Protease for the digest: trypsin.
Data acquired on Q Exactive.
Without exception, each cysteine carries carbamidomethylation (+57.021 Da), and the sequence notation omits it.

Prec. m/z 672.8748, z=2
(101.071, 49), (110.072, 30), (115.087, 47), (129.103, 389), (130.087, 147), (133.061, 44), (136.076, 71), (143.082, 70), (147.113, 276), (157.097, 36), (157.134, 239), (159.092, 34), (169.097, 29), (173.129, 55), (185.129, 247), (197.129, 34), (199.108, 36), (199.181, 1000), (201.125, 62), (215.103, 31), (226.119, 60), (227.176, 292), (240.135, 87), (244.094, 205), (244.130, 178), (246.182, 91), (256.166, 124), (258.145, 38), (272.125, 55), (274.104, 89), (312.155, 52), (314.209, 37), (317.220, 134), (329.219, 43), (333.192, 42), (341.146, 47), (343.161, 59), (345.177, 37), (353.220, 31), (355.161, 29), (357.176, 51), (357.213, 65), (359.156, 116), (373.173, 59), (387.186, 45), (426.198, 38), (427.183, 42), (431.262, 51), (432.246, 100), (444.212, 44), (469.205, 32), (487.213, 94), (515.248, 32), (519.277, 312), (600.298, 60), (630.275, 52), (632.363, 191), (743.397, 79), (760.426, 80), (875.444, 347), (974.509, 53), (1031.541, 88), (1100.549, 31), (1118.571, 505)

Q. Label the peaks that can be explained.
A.
m/z 101.071: immonium Q
m/z 129.103: y1-H2O
m/z 130.087: y1-NH3
m/z 147.113: y1
m/z 157.097: internal-GV
m/z 173.129: internal-LS-CO
m/z 199.181: a2
m/z 201.125: internal-LS
m/z 215.103: internal-VD
m/z 226.119: internal-SGV-H2O
m/z 227.176: b2
m/z 240.135: internal-LSG-H2O
m/z 244.094: internal-DQ
m/z 244.130: internal-SGV
m/z 246.182: y2
m/z 258.145: internal-LSG
m/z 272.125: internal-GVD
m/z 274.104: internal-SN[Deamidated]A
m/z 314.209: b3
m/z 317.220: y3
m/z 343.161: internal-VDQ
m/z 353.220: b4-H2O
m/z 357.176: internal-DQI
m/z 357.213: internal-LSGV
m/z 359.156: internal-SGVD
m/z 373.173: internal-SN[Deamidated]AV
m/z 387.186: internal-ISN[Deamidated]A
m/z 432.246: y4
m/z 444.212: internal-DQIS
m/z 519.277: y5
m/z 632.363: y6
m/z 743.397: y7-NH3
m/z 760.426: y7
m/z 875.444: y8
m/z 974.509: y9
m/z 1031.541: y10
m/z 1118.571: y11

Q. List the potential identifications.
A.
#1 LLSGVDQISN[Deamidated]AVK (0.98)

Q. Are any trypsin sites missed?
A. Zero missed sites.

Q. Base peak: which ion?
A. You are looking at a2 at m/z 199.181, which corresponds to the first 2 residues (LL), charge 1+, minus CO.

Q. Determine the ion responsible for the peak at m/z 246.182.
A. Peak m/z 246.182 -> y2: the last 2 residues (VK), charge 1+.